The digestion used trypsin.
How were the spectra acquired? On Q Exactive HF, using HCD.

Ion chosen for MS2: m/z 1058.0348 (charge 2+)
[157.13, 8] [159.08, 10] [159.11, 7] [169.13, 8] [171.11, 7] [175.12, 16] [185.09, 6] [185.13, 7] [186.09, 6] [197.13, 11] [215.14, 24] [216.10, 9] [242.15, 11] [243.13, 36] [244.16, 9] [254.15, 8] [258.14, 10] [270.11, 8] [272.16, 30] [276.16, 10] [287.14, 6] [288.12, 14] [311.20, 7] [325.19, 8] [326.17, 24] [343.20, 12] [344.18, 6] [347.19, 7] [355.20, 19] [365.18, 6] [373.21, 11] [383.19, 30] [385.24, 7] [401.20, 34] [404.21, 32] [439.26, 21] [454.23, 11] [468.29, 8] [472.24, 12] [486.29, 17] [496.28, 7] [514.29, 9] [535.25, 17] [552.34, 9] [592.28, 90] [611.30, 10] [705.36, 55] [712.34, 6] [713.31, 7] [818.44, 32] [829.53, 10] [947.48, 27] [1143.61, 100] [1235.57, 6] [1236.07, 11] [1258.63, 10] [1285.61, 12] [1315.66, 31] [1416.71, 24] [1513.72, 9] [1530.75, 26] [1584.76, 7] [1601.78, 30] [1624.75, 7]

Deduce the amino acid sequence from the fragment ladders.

Precursor: m/z 1058.0348; charge: 2+; neutral mass: 2114.055 Da.

y ions: C-terminus first, starting mass water plus a proton (19.018):
y2 276.16: +257.14 = a gap consistent with E + K, or R + T
y3 347.19: +71.03 = A
y4 404.21: +57.02 = G
y5 535.25: +131.04 = M
y6 592.28: +57.03 = G
y7 705.36: +113.08 = L/I
y8 818.44: +113.08 = L/I
y9 947.48: +129.04 = E
y11 1143.61: +196.13 = a gap consistent with P + V
y12 1258.63: +115.02 = D
y13 1315.66: +57.03 = G
y14 1416.71: +101.05 = T
y15 1530.75: +114.04 = N
y16 1601.78: +71.03 = A
Step from the final y ion to the whole peptide (MH+): 513.28 = an unread stretch

The b series goes from the N-terminus, and its starting value is a proton (1.007):
b2 243.13: +242.12 = a gap consistent with E + L/I, or K + N
b3 344.18: +101.05 = T
b4 401.20: +57.02 = G
b5 514.29: +113.09 = L/I

Putting the steps together: <242.12>TGLANTGD<196.13>ELLGMGA<257.14>. This is not a full sequence. Any L could be I.

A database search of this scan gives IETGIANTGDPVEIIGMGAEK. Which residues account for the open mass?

IE accounts for the 242.12 gap (calc. 242.127).
PV accounts for the 196.13 gap (calc. 196.121).
EK accounts for the 257.14 gap (calc. 257.138).
Calculated mass 2114.057 Da; observed 2114.055 Da.

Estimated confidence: 99%
Peak assignments: internal IA-28 = 157.13, internal TG = 159.08, internal PV-28 = 169.13, internal GI = 171.11, internal IA = 185.13, internal AN = 186.09, internal PV = 197.13, a2 = 215.14, internal NT = 216.10, internal GIA = 242.15, b2 = 243.13, internal TGI-18 = 254.15, y2-18 = 258.14, internal GDP = 270.11, internal TGI = 272.16, y2 = 276.16, internal ANT = 287.14, internal ETG = 288.12, b3-18 = 326.17, internal TGIA = 343.20, b3 = 344.18, y3 = 347.19, a4 = 373.21, b4-18 = 383.19, b4 = 401.20, y4 = 404.21, internal PVEI = 439.26, a5 = 486.29, b5-18 = 496.28, b5 = 514.29, y5 = 535.25, y6 = 592.28, y7 = 705.36, y8 = 818.44, y9 = 947.48, y11 = 1143.61, y12 = 1258.63, y13 = 1315.66, y14 = 1416.71, y15-17 = 1513.72, y15 = 1530.75, y16-17 = 1584.76, y16 = 1601.78